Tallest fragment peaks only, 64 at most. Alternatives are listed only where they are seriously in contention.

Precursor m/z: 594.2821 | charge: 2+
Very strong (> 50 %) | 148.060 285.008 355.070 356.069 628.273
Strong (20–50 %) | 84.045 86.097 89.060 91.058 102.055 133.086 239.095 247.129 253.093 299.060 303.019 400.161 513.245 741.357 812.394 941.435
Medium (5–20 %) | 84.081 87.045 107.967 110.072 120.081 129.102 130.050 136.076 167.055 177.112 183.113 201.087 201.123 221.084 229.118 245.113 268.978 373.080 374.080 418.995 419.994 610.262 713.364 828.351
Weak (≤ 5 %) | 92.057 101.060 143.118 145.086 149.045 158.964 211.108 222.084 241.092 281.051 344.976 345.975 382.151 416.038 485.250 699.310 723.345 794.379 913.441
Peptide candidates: {"DHFIDIAEVE": "99%"}
Error: -0.8 ppm; Explained intensity: 49%; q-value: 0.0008; Source protein: THO complex subunit 3 (THOC3, Q96J01)
Peak identities: 148.060 is y1 | 247.129 is y2 | 253.093 is b2 | 400.161 is b3 | 513.245 is b4 | 628.273 is b5 | 741.357 is b6 | 812.394 is b7 | 941.435 is b8 | 130.050 is y1-H2O | 229.118 is y2-H2O | 382.151 is b3-H2O | 610.262 is b5-H2O | 723.345 is b6-H2O | 794.379 is b7-H2O | 485.250 is a4 | 713.364 is a6 | 913.441 is a8 | 201.087 is internal AE | 84.045 is immonium E-H2O | 86.097 is immonium L/I | 102.055 is immonium E | 110.072 is immonium H | 120.081 is immonium F

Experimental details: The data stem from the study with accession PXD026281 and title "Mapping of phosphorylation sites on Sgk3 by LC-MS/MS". The sample comes from Homo sapiens. Protease for the digest: Glu-C. The instrument in this experiment was Q Exactive. These are deconvoluted peaks, so an ion of higher charge, the precursor included, can appear at its 1+ m/z.